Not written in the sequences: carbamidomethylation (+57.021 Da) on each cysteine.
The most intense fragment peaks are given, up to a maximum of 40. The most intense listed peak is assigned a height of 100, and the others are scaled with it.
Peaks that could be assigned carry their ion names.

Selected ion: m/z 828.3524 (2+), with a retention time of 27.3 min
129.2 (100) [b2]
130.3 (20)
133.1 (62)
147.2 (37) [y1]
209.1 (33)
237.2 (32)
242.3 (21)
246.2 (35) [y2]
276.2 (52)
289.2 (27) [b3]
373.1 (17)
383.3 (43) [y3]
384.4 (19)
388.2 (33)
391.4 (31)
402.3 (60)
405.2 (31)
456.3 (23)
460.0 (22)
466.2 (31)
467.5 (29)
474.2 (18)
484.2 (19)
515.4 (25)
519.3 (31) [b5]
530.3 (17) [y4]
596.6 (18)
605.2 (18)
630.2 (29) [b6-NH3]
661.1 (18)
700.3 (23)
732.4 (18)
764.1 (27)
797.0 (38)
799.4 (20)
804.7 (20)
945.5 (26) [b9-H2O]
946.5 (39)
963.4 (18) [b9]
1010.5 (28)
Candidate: GACDDKGQMYM[+15.9949]HVK [good] or GACDDKGQM[+15.9949]YMHVK [speculative]
Too few site-determining ions to place the modification firmly.
Modified residues: oxidation on M11 | Calculated monoisotopic mass: 1654.6902 Da | Share of listed intensity explained: 30% | Bond coverage: 8 of 13 | Precursor neutral mass: 1654.690 Da | Residues the ladder does not order: G1-A2, K6-M9

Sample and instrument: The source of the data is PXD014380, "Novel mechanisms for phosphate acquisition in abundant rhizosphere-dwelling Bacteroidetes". Sample from Flavobacterium sp. 316. Conditions of this sample: strain: DSM2064 (UW101); treatment: phosphate deplete; dose: 50 µM KH2PO4; medium: Minimal A medium with glucose. The enzyme used for digestion was trypsin. Instrument of acquisition: Orbitrap Fusion ETD. Expect fragment mass errors of up to 0.5 m/z.